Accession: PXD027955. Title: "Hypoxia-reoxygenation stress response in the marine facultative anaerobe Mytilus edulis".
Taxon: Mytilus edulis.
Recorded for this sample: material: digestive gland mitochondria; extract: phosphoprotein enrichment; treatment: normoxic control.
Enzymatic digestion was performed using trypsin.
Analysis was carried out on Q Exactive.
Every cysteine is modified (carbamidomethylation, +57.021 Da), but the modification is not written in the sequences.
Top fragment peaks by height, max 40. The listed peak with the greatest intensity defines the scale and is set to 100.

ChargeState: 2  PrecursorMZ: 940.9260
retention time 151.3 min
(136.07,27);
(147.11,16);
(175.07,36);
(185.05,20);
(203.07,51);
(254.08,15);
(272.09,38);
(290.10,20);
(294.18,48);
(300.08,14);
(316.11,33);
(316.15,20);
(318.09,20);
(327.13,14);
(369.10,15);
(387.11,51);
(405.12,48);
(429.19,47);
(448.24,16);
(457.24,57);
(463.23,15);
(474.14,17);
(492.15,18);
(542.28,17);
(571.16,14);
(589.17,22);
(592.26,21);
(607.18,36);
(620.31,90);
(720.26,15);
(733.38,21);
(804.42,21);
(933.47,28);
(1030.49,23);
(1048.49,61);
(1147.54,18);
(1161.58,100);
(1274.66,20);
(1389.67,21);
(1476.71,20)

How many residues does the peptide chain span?
The peptide is 16 residues long.

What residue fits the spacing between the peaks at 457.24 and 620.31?
The peaks are 163.07 apart, matching tyrosine (Y) with residue mass 163.06.

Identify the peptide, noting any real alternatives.
DSSDSDIIDEAIYYFK - 99%

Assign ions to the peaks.
| m/z | ion |
|---|---|
| 1161.58 | y9 |
| 620.31 | y4 |
| 1048.49 | y8 |
| 457.24 | y3 |
| 387.11 | b4-H2O |
| 203.07 | b2 |
| 294.18 | y2 |
| 405.12 | b4 |
| 429.19 | int(IDEA) |
| 272.09 | b3-H2O |
| 175.07 | a2 |
| 607.18 | b6 |
| 316.11 | int(DEA) |
| 933.47 | y7 |
| 136.07 | immonium Y |
| 1030.49 | y8-H2O |
| 589.17 | b6-H2O |
| 733.38 | y5 |
| 804.42 | y6 |
| 290.10 | b3 |
| 316.15 | int(SDI) |
| 185.05 | b2-H2O |
| 318.09 | int(DSD) |
| 1476.71 | y12 |
| 1274.66 | y10 |
| 492.15 | b5 |
| 474.14 | b5-H2O |
| 147.11 | y1 |
| 720.26 | b7 |
| 300.08 | int(DSD-H2O) |
| 327.13 | int(YY) |

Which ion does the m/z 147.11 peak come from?
Assignment for m/z 147.11: y1, i.e. the last residue (K), charge 1+.

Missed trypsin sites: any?
Zero.

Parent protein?
Actin-related protein 2/3 complex subunit 3 (MEDL_48743, A0A8S3U2H8), residues 34 to 49.